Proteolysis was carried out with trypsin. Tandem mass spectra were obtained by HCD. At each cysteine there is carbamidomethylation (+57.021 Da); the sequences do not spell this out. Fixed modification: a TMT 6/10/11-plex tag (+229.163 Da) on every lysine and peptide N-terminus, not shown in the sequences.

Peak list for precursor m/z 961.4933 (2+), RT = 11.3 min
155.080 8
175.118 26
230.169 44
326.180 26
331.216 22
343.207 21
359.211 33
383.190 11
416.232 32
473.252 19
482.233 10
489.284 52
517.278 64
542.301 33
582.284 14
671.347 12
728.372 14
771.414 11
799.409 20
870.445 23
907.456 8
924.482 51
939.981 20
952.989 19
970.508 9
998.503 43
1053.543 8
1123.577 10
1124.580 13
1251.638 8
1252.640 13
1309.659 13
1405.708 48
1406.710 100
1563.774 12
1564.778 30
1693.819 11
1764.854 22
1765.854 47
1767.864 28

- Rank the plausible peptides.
  EGTPGGAAQPGVEAQPAR (confidence 99%)

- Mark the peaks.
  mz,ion
155.080,internal PG
175.118,y1
230.169,cleaved tag
326.180,y3-NH3
331.216,a1
343.207,y3
359.211,b1
383.190,internal PGVE
416.232,b2
482.233,internal PGGAAQ
489.284,a3
517.278,b3
542.301,y5
582.284,internal PGVEAQ
671.347,b5
728.372,b6
771.414,a7
799.409,b7
870.445,b8
907.456,y9-NH3
924.482,y9
970.508,a9
998.503,b9
1123.577,y11
1124.580,y11 M+1
1251.638,b12
1252.640,b12 M+1
1405.708,y15
1563.774,y17